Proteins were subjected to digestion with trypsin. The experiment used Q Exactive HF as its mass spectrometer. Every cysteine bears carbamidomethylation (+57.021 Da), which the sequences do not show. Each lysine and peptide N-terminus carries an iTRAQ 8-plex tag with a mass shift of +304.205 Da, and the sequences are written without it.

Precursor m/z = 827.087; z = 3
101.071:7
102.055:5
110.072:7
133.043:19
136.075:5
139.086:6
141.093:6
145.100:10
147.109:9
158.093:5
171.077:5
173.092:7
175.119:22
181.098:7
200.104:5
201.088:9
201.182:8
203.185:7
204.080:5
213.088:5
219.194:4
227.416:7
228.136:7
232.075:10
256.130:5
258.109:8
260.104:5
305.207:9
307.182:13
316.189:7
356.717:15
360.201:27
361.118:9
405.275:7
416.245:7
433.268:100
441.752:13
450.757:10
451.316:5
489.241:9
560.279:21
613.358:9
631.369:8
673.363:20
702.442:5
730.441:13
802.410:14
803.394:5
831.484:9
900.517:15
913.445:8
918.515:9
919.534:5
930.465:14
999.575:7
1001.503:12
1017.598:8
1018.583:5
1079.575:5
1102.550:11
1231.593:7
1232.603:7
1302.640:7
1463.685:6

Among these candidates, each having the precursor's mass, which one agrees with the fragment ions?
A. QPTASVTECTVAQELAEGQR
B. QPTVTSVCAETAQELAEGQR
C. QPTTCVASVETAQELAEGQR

Pick B, QPTVTSVCAETAQELAEGQR.

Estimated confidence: very strong, 99%
Marked peaks:
- b1, 433.268
- y3, 360.201
- y1, 175.119
- y5, 560.279
- y6, 673.363
- imm. C(cam), 133.043
- b6-H2O, 900.517
- y8, 930.465
- y7, 802.410
- b4, 730.441
- y9, 1001.503
- y10, 1102.550
- internal-CA, 232.075
- b5, 831.484
- internal-AE, 201.088
- y4, 489.241
- b6, 918.515
- b3-H2O, 613.358
- internal-CAE, 361.118
- y8-NH3, 913.445
- b3, 631.369
- internal-QE, 258.109
- b7, 1017.598
- imm. Q, 101.071
- y11 isotope, 1232.603
- y12, 1302.640
- y11, 1231.593
- internal-TA, 173.092
- a1, 405.275
- b7-H2O, 999.575
- internal-CA-CO, 204.080
- internal-AQ, 200.104
- a4, 702.442
- internal-VC, 260.104
- y1-NH3, 158.093
- imm. E, 102.055